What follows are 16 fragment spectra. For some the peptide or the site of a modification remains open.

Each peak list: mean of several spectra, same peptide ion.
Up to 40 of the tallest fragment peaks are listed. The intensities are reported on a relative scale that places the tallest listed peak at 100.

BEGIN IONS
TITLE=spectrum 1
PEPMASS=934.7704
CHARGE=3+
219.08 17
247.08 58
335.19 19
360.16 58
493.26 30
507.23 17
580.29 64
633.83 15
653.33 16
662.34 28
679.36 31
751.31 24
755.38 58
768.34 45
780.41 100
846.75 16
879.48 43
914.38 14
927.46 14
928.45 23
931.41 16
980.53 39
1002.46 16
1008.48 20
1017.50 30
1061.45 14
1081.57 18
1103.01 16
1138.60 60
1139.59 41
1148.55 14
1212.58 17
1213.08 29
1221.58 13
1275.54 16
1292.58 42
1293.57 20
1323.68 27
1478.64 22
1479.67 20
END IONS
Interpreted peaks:
  335.19 y3 +STK
  493.26 y5 +SA
  580.29 y6 +S
  679.36 y7 +V
  780.41 y8 +T
  879.48 y9 +V
  980.53 y10 +T
  1081.57 y11 +T
  1138.60 y12 +G
  633.83 y13²⁺ +Q
  1323.68 y14 +G
  662.34 y14²⁺
  755.38 y15²⁺ +W
  1017.50 y19²⁺
  1148.55 y21²⁺ +N(+0.98)F
  247.08 b2 +DM
  360.16 b3 +I
  507.23 b4 +F
  1293.57 b10
  653.33 y14-H2O²⁺
  927.46 y18-NH3²⁺
  1008.48 y19-H2O²⁺
  1213.08 y22-H2O²⁺
  751.31 b6-H2O
  914.38 b7-H2O
  1061.45 b8-H2O
  1275.54 b10-H2O
  219.08 a2
  1139.59 y12 isotope
Call: DMIFN(+0.98)FYFDVWGQGTTVTVSSASTK
P(correct): 70%
Next best: DMIFNFYFDVWGQ(+0.98)GTTVTVSSASTK (confidence 30%)
The fragments leave the site open.

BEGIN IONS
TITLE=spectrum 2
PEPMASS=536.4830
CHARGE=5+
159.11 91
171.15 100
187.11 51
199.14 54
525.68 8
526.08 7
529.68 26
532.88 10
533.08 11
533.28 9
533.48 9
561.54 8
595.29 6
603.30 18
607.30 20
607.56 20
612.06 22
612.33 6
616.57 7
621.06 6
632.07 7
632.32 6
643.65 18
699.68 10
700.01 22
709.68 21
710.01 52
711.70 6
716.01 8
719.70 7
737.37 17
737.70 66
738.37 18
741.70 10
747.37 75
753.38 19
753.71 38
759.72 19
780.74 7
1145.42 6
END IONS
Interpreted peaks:
  199.14 b2 +VV
  171.15 a2
  532.88 prec-H2O⁵⁺
  533.08 prec-NH3⁵⁺
  533.28 prec-NH3⁵⁺ isotope
  533.48 prec-NH3⁵⁺ 2nd isotope
Call: VVSVLTVLHQDWLNGKEYKC(+57.02)K(+162.05)
P(correct): 35%
Next best: VVSVLTVLHQDWLNGKEYK(+162.05)C(+57.02)K (confidence 15%); VVSVLTVLHQDWLNGK(+162.05)EYKC(+57.02)K (confidence 10%); something unlisted (confidence 40%)
The fragments leave the site open.

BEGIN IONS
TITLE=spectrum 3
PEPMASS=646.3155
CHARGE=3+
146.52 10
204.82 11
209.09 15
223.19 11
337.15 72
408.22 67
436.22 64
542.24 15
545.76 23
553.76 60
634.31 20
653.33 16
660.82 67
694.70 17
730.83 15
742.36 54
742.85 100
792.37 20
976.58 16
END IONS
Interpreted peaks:
  553.76 y9²⁺
  660.82 y11²⁺ +TL
  742.36 y12²⁺ +Y
  792.37 y6-NH3
  209.09 b2-H2O
  337.15 b3-H2O
  436.22 b4-H2O
  634.31 b11-NH3²⁺
Call: EPQVYTLP(+15.99)PSREEM(+15.99)TK
P(correct): 30%
Next best: EPQVYTLPP(+15.99)SREEM(+15.99)TK (confidence 30%); something unlisted (confidence 40%)
The fragments leave the site open.

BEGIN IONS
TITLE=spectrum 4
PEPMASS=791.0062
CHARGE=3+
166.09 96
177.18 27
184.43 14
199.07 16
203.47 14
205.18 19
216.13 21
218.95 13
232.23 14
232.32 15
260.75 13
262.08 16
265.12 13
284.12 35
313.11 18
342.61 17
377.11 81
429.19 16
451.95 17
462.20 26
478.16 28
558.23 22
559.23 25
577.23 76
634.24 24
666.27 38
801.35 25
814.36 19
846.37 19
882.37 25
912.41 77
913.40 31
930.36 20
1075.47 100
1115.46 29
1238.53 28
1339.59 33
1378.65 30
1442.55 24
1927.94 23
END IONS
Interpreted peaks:
  166.09 y1 +F
  912.41 y7
  1075.47 y8 +Y
  1238.53 y9 +Y
  1339.59 y10 +T
  462.20 b4
  577.23 b5 +D
  1115.46 b11-H2O
  1442.55 b13-NH3
  262.08 int. NM(+15.99)
  265.12 int. TY
  284.12 int. DPA
  377.11 int. NM(+15.99)D
  478.16 int. TNM(+15.99)D
  913.40 y7 isotope
Call: VTNM(+15.99)DPADTATYYC(+57.02)ARDMIF
P(correct): 90%
Next best: none
Mods: oxidation on M4 and carbamidomethylation on C14 | Calculated mass: 2369.9967 Da | Order not fixed by the main ion series: V1-M4, P6-A10, C14-I19

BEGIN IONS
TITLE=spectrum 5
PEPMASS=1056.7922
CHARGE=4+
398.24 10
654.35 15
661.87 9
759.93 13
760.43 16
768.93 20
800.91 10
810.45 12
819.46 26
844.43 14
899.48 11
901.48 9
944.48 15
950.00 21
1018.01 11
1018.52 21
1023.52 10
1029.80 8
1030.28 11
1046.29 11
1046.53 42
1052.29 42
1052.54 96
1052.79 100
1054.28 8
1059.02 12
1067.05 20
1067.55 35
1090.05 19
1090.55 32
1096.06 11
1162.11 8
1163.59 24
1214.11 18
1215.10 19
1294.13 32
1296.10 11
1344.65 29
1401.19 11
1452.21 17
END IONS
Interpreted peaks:
  398.24 y4
  800.91 y15²⁺
  844.43 y16²⁺ +S
  944.48 y18²⁺ +SL
  1018.01 y19²⁺ +F
  1046.53 y20²⁺ +G
  1090.05 y21²⁺ +S
  1163.59 y22²⁺ +F
  1214.11 y23²⁺ +T
  1294.13 y24²⁺ +C(+57.02)
  1344.65 y25²⁺ +T
  1401.19 y26²⁺ +L
  654.35 b7
  661.87 b13²⁺
  768.93 b15²⁺ +TL
  819.46 b16²⁺ +T
  899.48 b17²⁺ +C(+57.02)
  950.00 b18²⁺ +T
  1023.52 b19²⁺ +F
  1067.05 b20²⁺ +S
  759.93 b15-H2O²⁺
  760.43 b15-NH3²⁺
  810.45 b16-H2O²⁺
  1052.29 prec-H2O⁴⁺
  1052.54 prec-NH3⁴⁺
  1018.52 y19²⁺ isotope
  1052.79 prec-NH3⁴⁺ isotope
  1067.55 b20²⁺ isotope
  1090.55 y21²⁺ isotope
Call: ESGPALVKPTQTLTLTC(+57.02)TFSGFSLSTAGM(+15.99)SVGWIRQPPGK
P(correct): 70%
Next best: ESGPALVKPTQTLTLTC(+57.02)TFSGFSLSTAGMSVGW(+15.99)IRQPPGK (confidence 15%)
The fragments leave the site open.

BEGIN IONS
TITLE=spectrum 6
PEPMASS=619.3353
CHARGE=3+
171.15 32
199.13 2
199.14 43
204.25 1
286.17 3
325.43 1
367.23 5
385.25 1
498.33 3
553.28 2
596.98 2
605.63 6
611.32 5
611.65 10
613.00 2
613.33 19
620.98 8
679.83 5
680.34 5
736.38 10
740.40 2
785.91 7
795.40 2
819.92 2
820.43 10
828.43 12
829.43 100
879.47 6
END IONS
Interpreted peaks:
  679.83 y11²⁺
  736.38 y12²⁺ +L
  785.91 y13²⁺ +V
  829.43 y14²⁺ +S
  553.28 y14³⁺
  199.14 b2 +VV
  286.17 b3 +S
  385.25 b4 +V
  498.33 b5 +L
  820.43 y14-H2O²⁺
  367.23 b4-H2O
  171.15 a2
  613.33 prec-H2O³⁺
  680.34 y11²⁺ isotope
Call: VVSVLTVLH(+15.99)QDW(+15.99)LNGK(+15.99)
P(correct): 90%
Next best: none
Mods: oxidation on H9, oxidation on W12 and oxidation on K16 | Calculated mass: 1854.9840 Da | Order not fixed by the main ion series: T6-K16

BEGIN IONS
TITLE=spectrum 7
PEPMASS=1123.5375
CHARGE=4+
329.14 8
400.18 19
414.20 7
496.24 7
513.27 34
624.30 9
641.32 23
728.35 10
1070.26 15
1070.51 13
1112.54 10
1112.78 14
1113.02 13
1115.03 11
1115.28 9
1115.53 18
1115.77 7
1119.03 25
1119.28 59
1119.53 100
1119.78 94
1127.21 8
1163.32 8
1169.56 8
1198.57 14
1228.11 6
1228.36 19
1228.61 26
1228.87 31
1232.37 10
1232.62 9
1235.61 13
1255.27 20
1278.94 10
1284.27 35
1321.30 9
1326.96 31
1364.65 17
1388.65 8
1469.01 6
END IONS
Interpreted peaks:
  1255.27 y34³⁺
  1284.27 y35³⁺ +S
  1326.96 y36³⁺ +Q
  1364.65 y37³⁺ +L
  329.14 b3 +VDN
  400.18 b4 +A
  513.27 b5 +L
  641.32 b6 +Q
  728.35 b7 +S
  496.24 b5-NH3
  624.30 b6-NH3
  1119.03 prec-H2O⁴⁺
  1119.28 prec-NH3⁴⁺
  414.20 int. DNAL
  1119.53 prec-NH3⁴⁺ isotope
  1119.78 prec-NH3⁴⁺ 2nd isotope
Call: VDNALQSGNSQESVTEQDSKDSTYSLSSTLTLSKADYEKHK
P(correct): 60%
Next best: something unlisted (confidence 40%)

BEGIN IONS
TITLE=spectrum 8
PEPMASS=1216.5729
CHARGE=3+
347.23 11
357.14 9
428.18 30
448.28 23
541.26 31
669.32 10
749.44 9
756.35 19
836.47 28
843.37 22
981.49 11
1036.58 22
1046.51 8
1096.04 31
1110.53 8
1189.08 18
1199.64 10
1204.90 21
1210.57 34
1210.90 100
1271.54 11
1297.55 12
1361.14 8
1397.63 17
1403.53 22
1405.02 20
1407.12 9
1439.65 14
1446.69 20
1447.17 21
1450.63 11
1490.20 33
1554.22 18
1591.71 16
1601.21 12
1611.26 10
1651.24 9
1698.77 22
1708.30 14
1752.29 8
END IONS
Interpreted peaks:
  347.23 y3 +LSK
  448.28 y4 +T
  749.44 y7 +STL
  836.47 y8 +S
  1036.58 y10 +SL
  1199.64 y11 +Y
  1096.04 y20²⁺
  1189.08 y22²⁺ +SV
  1361.14 y25²⁺ +SQE
  1446.69 y27²⁺ +GN
  1490.20 y28²⁺ +S
  1554.22 y29²⁺ +Q
  357.14 b3 +V(+27.99)DN
  428.18 b4 +A
  541.26 b5 +L
  669.32 b6 +Q
  756.35 b7 +S
  1271.54 b12
  1651.24 b31²⁺
  1752.29 y33-NH3²⁺
  1439.65 b14-H2O
  1297.55 b24-H2O²⁺
  1397.63 b26-H2O²⁺
  1591.71 b30-H2O²⁺
  1698.77 b32-H2O²⁺
  1210.57 prec-H2O³⁺
  1210.90 prec-NH3³⁺
  1447.17 y27²⁺ isotope
Call: V(+27.99)DNALQSGNSQESVTEQDSKDSTYSLSSTLTLSK
P(correct): 90%
Next best: none
Mods: formylation on V1 | Calculated mass: 3646.6970 Da | Order not fixed by the main ion series: V1-N3, G8-N9, S10-E12, S13-V14, T15-T23, S25-L26, S28-L30, L32-K34

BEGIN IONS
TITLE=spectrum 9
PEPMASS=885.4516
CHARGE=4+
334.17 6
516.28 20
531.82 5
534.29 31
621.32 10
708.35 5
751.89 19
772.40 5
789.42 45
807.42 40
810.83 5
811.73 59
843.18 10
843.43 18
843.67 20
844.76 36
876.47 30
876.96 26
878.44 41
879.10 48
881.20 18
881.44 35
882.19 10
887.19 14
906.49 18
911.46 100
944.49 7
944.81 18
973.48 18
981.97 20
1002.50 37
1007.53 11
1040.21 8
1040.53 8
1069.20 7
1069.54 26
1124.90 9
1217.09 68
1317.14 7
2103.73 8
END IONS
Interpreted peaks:
  1217.09 y22²⁺
  811.73 y22³⁺
  844.76 y23³⁺ +V
  1317.14 y24²⁺ +T
  878.44 y24³⁺
  911.46 y25³⁺ +V
  944.49 y26³⁺ +V
  973.48 y27³⁺ +S
  1002.50 y28³⁺ +S
  1040.21 y29³⁺ +L
  1069.20 y30³⁺ +S
  334.17 b3 +GLY
  534.29 b5 +SL
  621.32 b6 +S
  708.35 b7 +S
  807.42 b8 +V
  906.49 b9 +V
  1007.53 b10 +T
  516.28 b5-H2O
  789.42 b8-H2O
  881.20 prec-NH3⁴⁺
  944.81 y26³⁺ isotope
  1040.53 y29³⁺ isotope
Call: GLYSLSSVVTVPSSSLGTQTYIC(+57.02)NVNHKPSNTK
P(correct): 90%
Next best: none
Mods: carbamidomethylation on C23 | Calculated mass: 3537.7773 Da | Order not fixed by the main ion series: G1-Y3, P12-K33

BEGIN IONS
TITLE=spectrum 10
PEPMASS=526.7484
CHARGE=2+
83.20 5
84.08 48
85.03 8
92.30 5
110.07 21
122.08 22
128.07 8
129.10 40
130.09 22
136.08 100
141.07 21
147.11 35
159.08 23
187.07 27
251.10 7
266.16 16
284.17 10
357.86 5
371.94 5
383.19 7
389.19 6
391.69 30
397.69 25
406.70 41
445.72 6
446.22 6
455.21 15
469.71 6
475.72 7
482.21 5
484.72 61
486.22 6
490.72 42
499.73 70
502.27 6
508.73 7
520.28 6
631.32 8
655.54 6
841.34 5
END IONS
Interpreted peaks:
  147.11 y1 +K
  284.17 y2 +H
  187.07 b2 +AD
  129.10 y1-H2O
  130.09 y1-NH3
  266.16 y2-H2O
  482.21 y6-H2O²⁺
  159.08 a2
  84.08 immonium K-NH3
  110.07 immonium H
  136.08 immonium Y
Call: ADYEK(+162.05)HK
P(correct): 99%
Next best: none
Mods: a hexose on K5 | Calculated mass: 1051.4822 Da | Order not fixed by the main ion series: A1-D2, Y3-K5

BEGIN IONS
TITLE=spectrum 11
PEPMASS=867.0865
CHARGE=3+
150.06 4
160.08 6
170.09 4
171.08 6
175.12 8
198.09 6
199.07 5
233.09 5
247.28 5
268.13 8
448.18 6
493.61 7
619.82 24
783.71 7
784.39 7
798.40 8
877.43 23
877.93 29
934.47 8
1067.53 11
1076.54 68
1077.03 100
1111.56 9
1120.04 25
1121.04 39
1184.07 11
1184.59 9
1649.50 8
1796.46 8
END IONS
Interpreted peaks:
  175.12 y1 +R
  798.40 y15²⁺
  877.43 y17²⁺ +SA
  1076.54 y21²⁺
  1120.04 y22²⁺ +S
  1184.07 y23²⁺ +Q
  233.09 b2 +MT
  448.18 b4 +QS
  1067.53 y21-H2O²⁺
  1111.56 y22-NH3²⁺
  877.93 y17²⁺ isotope
  1077.03 y21²⁺ isotope
Call: MTQSPSTLSASVGDRVTITC(+57.02)SASSR
P(correct): 90%
Next best: none
Mods: carbamidomethylation on C20 | Calculated mass: 2598.2378 Da | Order not fixed by the main ion series: M1-T2, P5-L8, S9-A10, S11-S24

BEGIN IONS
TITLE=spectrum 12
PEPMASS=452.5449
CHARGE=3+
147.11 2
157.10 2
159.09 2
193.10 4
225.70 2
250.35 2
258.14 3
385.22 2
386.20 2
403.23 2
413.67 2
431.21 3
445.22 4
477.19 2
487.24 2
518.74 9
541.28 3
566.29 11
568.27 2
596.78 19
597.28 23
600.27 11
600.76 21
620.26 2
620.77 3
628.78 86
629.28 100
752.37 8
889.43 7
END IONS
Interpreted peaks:
  147.11 y1 +K
  403.23 y3 +QQ
  566.29 y4 +Y
  752.37 y5 +W
  889.43 y6 +H
  445.22 y6²⁺
  518.74 y7²⁺ +M(+15.99)
  600.27 y8²⁺ +Y
  628.78 y9²⁺ +G
  157.10 b2 +VG
  258.14 y2-NH3
  385.22 y3-H2O
  386.20 y3-NH3
  568.27 y8-CH4SO²⁺
  596.78 y9-CH4SO²⁺
  431.21 prec-CH4SO³⁺
  159.09 immonium W
  597.28 y9-CH4SO²⁺ isotope
  629.28 y9²⁺ isotope
Call: VGYM(+15.99)HWYQQK
P(correct): 99%
Next best: none
Mods: oxidation on M4 | Calculated mass: 1354.6128 Da | Order not fixed by the main ion series: none

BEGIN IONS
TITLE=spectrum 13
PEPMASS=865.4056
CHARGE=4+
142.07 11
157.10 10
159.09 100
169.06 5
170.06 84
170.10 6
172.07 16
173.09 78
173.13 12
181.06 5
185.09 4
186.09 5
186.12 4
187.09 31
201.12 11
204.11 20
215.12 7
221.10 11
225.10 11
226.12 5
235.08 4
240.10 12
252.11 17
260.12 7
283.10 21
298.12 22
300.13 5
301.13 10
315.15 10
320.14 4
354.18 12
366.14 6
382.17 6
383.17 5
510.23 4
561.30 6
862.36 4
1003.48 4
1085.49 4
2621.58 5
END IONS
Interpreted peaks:
  173.09 y2 +PG
  260.12 y3 +S
  561.30 y15³⁺
  315.15 b2 +WQ
  298.12 b2-NH3
  300.13 int. QGN
  159.09 immonium W
Call: WQQGNVFSC(+57.02)SVM(+15.99)HEALHNHYTQKSLSLSPG
P(correct): 35%
Next best: WQQGNVFSC(+57.02)SVMH(+15.99)EALHNHYTQKSLSLSPG (confidence 10%); WQQGNVFSC(+57.02)SVMHEALH(+15.99)NHYTQKSLSLSPG (confidence 10%); WQQGNVFSC(+57.02)SVMHEALHNH(+15.99)YTQKSLSLSPG (confidence 10%); something unlisted (confidence 35%)
The fragments leave the site open.

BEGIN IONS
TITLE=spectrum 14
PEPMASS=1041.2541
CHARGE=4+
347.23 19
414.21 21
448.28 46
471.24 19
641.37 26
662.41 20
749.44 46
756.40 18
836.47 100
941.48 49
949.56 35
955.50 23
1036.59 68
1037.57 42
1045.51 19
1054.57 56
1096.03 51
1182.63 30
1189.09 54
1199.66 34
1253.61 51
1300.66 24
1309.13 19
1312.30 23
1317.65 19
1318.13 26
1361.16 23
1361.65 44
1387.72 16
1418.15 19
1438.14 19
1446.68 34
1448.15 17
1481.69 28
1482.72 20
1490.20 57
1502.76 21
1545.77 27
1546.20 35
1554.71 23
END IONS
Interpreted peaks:
  347.23 y3 +LSK
  448.28 y4 +T
  662.41 y6 +TL
  749.44 y7 +S
  836.47 y8 +S
  949.56 y9 +L
  1036.59 y10 +S
  1199.66 y11 +Y
  1387.72 y13 +ST
  1502.76 y14 +D
  1045.51 y19²⁺
  1096.03 y20²⁺ +T
  1189.09 y22²⁺ +SV
  1253.61 y23²⁺ +E
  1318.13 y24²⁺ +Q(+0.98)
  1361.65 y25²⁺ +S
  1554.71 y29²⁺
  1312.30 y36³⁺
  414.21 b3 +VQW
  641.37 b5 +KV
  756.40 b6 +D
  941.48 b8 +NA
  471.24 b8²⁺
  1054.57 b9 +L
  1182.63 b10 +Q
  1309.13 y24-H2O²⁺
  1481.69 y28-H2O²⁺
  1546.20 y29-NH3²⁺
Call: VQWKVDNALQSGNSQ(+0.98)ESVTEQDSKDSTYSLSSTLTLSK
P(correct): 40%
Next best: VQWKVDNALQSGN(+0.98)SQESVTEQDSKDSTYSLSSTLTLSK (confidence 30%); VQWKVDNALQ(+0.98)SGNSQESVTEQDSKDSTYSLSSTLTLSK (confidence 30%)
The fragments leave the site open.

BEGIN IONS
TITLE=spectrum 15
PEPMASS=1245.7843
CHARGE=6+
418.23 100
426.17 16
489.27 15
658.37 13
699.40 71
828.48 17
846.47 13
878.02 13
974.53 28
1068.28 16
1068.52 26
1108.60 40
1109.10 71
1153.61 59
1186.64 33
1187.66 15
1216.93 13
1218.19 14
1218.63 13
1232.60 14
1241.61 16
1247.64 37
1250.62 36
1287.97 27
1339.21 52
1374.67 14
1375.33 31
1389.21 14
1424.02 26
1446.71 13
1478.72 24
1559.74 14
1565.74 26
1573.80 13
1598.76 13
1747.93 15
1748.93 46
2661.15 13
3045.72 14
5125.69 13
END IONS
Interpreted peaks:
  418.23 y4
  489.27 y5 +A
  699.40 y7 +PL
  1186.64 y12
  1747.93 y18
  1153.61 y24²⁺
  1339.21 y27²⁺ +WGQ
  658.37 b6
  828.48 b15²⁺
  878.02 b16²⁺ +V
  1108.60 b20²⁺
  1374.67 b36³⁺
  426.17 int. YFD
  1109.10 b20²⁺ isotope
  1187.66 y12 isotope
Call: LTISKDTSKNQVVLKVTNMDPADTATYYC(+57.02)ARDM(+15.99)IFNFYFDVWGQGTTVTVSSASTKGPSVFPLAPSSK
P(correct): 50%
Next best: something unlisted (confidence 50%)

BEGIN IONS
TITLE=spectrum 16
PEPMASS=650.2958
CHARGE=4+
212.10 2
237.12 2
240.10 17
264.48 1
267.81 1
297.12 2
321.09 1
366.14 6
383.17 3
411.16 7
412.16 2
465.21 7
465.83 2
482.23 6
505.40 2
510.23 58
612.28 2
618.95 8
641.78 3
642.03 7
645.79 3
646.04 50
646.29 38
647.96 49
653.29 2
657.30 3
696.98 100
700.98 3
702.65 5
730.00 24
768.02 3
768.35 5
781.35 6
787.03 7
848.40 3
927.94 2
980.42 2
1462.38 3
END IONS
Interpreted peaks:
  618.95 y15³⁺
  647.96 y16³⁺ +S
  696.98 y17³⁺ +F
  730.00 y18³⁺ +V
  768.02 y19³⁺ +N
  787.03 y20³⁺ +G
  240.10 b2 +Q(-17.03)Q
  297.12 b3 +G
  411.16 b4 +N
  510.23 b5 +V
  657.30 b6 +F
  212.10 a2
  383.17 a4
  482.23 a5
  645.79 prec-H2O⁴⁺
  646.04 prec-NH3⁴⁺
  412.16 b4 isotope
  646.29 prec-NH3⁴⁺ isotope
  768.35 y19³⁺ isotope
Call: Q(-17.03)QGNVFSC(+57.02)SVMHEALHNHYTQK
P(correct): 90%
Next best: none
Mods: cyclisation to pyroglutamate on Q1 and carbamidomethylation on C8 | Calculated mass: 2597.1540 Da | Order not fixed by the main ion series: Q1-Q2, C8-K22

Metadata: Peptides were fragmented with HCD.